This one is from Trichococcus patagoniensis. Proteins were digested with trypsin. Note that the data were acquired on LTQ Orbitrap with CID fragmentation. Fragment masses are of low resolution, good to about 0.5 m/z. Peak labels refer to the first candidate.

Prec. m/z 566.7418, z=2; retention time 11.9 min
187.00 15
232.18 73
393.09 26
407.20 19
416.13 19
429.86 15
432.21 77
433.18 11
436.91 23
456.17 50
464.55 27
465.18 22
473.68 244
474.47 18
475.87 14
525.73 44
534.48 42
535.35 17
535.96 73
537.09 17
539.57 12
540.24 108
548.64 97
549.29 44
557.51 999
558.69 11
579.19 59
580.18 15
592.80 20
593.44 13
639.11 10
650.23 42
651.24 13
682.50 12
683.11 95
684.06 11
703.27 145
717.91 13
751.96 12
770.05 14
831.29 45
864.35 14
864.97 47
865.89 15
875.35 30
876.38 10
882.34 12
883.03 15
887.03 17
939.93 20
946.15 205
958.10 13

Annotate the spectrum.
y3 = 393.09 | y4 = 540.24 | y5 = 703.27 | y6 = 831.29 | y7 = 946.15 | y7 2+ = 473.68 | precursor-H2O 2+ = 557.51

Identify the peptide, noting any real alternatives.
SVDQYM[Oxidation]M[Oxidation]AR
Certainty: firm

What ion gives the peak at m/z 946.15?
The peak at m/z 946.15 is y7: the last 7 residues (DQYMMAR), charge 1+.

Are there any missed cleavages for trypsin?
Zero.

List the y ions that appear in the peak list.
y3, y4, y5, y6 and y7.

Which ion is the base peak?
m/z 557.51 is precursor-H2O 2+: the whole peptide after loss of water.